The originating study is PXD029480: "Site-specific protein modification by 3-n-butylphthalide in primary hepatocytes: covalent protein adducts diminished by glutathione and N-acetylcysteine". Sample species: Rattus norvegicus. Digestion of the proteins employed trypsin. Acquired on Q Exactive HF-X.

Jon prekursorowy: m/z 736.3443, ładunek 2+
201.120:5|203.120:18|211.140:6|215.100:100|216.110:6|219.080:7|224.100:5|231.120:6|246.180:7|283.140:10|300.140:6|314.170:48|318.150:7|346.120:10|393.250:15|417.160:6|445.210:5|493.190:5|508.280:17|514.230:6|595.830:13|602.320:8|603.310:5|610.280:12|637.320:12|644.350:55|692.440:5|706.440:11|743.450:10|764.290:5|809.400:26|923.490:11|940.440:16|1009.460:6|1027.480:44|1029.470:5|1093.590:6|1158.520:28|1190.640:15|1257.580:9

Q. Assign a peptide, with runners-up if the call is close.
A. DVVMSMATEDFVK
How sure: 0.99
Also possible: none

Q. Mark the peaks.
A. 246.180 is y(2); 393.250 is y(3); 508.280 is y(4); 637.320 is y(5); 809.400 is y(7); 940.440 is y(8); 1027.480 is y(9); 1158.520 is y(10); 1257.580 is y(11); 215.100 is b(2); 314.170 is b(3); 445.210 is b(4); 1009.460 is y(9)-H2O; 514.230 is b(5)-H2O; 219.080 is MS internal; 318.150 is VMS internal; 417.160 is ATED internal; 493.190 is TEDF internal

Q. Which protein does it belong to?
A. Hydroxysteroid dehydrogenase-like protein 2 (Hsdl2, Q4V8F9), residues 472 to 484; the same sequence is also encoded elsewhere (other genes: 1).

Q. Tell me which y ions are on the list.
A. y2, y3, y4, y5, y7, y8, y9, y10 and y11.

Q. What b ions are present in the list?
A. b2, b3 and b4.